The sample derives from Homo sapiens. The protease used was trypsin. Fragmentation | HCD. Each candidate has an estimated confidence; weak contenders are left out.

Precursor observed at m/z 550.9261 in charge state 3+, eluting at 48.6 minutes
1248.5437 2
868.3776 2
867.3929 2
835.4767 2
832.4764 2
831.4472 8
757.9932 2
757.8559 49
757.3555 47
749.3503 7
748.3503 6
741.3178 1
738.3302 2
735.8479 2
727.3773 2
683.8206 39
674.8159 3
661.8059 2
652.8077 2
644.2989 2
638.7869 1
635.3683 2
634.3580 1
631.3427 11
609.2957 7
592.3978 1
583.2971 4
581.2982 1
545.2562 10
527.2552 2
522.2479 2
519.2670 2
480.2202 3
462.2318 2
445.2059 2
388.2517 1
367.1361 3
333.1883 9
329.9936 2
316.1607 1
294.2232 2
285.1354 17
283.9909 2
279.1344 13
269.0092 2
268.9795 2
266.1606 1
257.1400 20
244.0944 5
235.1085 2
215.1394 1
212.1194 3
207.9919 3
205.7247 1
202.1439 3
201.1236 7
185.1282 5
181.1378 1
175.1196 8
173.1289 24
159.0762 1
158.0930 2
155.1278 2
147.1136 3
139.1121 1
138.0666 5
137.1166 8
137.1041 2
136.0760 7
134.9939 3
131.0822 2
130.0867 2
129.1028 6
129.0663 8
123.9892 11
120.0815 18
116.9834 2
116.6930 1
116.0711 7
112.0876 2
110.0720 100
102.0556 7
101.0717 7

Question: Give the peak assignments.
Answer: 175.1196 y1+ | 333.1883 y3+ | 462.2318 y4+ | 609.2957 y5+ | 867.3929 y7+ | 683.8206 y11++ | 757.3555 y12++ | 285.1354 b2+ | 158.0930 y1-NH3+ | 316.1607 y3-NH3+ | 445.2059 y4-NH3+ | 674.8159 y11-H2O++ | 748.3503 y12-H2O++ | 257.1400 a2+ | 545.2562 parent-NH3+++ | 131.0822 GT-CO internal | 159.0762 GT internal | 101.0717 Imm-Q | 102.0556 Imm-E | 110.0720 Imm-H | 112.0876 Imm-R-NH3 | 120.0815 Imm-F | 757.8559 y12++ 13C

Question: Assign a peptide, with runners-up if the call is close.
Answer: HFTNQREEFEGTR (99%)

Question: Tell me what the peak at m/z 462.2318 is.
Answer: That's y4+ at m/z 462.2318, in other words the last 4 residues (EGTR), charge 1+.

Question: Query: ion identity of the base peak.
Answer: m/z 110.0720 = Imm-H; the immonium ion of histidine.

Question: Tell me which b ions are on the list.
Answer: b2.

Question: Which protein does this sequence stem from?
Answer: Nesprin-2 (SYNE2, Q8WXH0), residues 6242 to 6254.